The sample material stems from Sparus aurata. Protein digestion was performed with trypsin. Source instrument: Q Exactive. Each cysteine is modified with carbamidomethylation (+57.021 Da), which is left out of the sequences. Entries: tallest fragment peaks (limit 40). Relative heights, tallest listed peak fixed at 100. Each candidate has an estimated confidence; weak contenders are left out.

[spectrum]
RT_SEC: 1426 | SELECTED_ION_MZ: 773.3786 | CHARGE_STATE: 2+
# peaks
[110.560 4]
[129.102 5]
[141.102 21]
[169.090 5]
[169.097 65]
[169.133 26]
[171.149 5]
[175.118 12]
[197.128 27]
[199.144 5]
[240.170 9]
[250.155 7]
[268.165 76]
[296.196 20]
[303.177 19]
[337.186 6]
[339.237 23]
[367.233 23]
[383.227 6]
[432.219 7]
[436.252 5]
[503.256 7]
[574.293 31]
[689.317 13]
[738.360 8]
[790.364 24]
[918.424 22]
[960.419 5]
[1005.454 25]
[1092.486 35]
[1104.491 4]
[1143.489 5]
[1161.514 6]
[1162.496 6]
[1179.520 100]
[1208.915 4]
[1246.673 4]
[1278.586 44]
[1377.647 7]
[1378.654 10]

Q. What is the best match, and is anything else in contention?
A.
- APVVSSSQTDAAEQR, probability 99%

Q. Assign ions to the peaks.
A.
| m/z | ion |
|---|---|
| 175.118 | y1 |
| 303.177 | y2 |
| 432.219 | y3 |
| 503.256 | y4 |
| 574.293 | y5 |
| 689.317 | y6 |
| 790.364 | y7 |
| 918.424 | y8 |
| 1005.454 | y9 |
| 1092.486 | y10 |
| 1179.520 | y11 |
| 1278.586 | y12 |
| 1377.647 | y13 |
| 169.097 | b2 |
| 268.165 | b3 |
| 367.233 | b4 |
| 1161.514 | y11-H2O |
| 1162.496 | y11-NH3 |
| 250.155 | b3-H2O |
| 436.252 | b5-H2O |
| 141.102 | a2 |
| 240.170 | a3 |
| 339.237 | a4 |
| 169.133 | int(PV-CO) |
| 171.149 | int(VV-CO) |
| 197.128 | int(PV) |
| 199.144 | int(VV) |
| 296.196 | int(PVV) |
| 383.227 | int(PVVS) |
| 1378.654 | y13 13C |

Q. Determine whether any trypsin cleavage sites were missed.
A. Zero missed sites.

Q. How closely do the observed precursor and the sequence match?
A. Calculated m/z: 773.3788; error: -0.3 ppm.